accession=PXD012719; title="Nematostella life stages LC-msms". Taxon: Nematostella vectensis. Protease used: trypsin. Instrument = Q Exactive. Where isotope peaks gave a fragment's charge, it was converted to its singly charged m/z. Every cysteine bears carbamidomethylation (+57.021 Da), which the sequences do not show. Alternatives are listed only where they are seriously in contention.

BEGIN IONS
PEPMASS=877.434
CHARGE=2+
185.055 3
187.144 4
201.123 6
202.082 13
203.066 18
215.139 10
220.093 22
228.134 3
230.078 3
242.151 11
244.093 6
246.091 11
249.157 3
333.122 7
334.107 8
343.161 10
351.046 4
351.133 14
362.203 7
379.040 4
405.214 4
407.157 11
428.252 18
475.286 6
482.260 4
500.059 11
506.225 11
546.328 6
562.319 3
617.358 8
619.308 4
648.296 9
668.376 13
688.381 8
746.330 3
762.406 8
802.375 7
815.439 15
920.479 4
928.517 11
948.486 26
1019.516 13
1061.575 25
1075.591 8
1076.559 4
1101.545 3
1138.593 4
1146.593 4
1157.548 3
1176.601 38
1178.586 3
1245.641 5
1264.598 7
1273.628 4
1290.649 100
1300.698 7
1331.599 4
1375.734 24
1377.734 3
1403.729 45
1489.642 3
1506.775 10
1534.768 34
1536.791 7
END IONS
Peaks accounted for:
  220.093 y2 +NS
  351.133 y3 +M
  215.139 b2 +IT
  762.406 b6
  948.486 b7 +W
  1061.575 b8 +L
  1176.601 b9 +D
  1290.649 b10 +N
  1403.729 b11 +I
  1534.768 b12 +M
  202.082 y2-H2O
  203.066 y2-NH3
  333.122 y3-H2O
  334.107 y3-NH3
  1273.628 b10-NH3
  187.144 a2
  1375.734 a11
  1506.775 a12
  228.134 int(NI)
  230.078 int(DN)
  246.091 int(MN)
  343.161 int(LDN)
Plausible peptides:
1. ITYLRDWLDNIMNS: 99%
Chemical formula: C78H120N20O24S; Theoretical neutral mass: 1752.8505 Da; Bond coverage: 8 of 13; Protein: Peptidase S1 domain-containing protein (NEMVEDRAFT_v1g124911, A7SNJ9); Position in protein: 223-236; Organism: Nematostella vectensis; Order not shown by the fragments: I1-T2, Y3-D6, N13-S14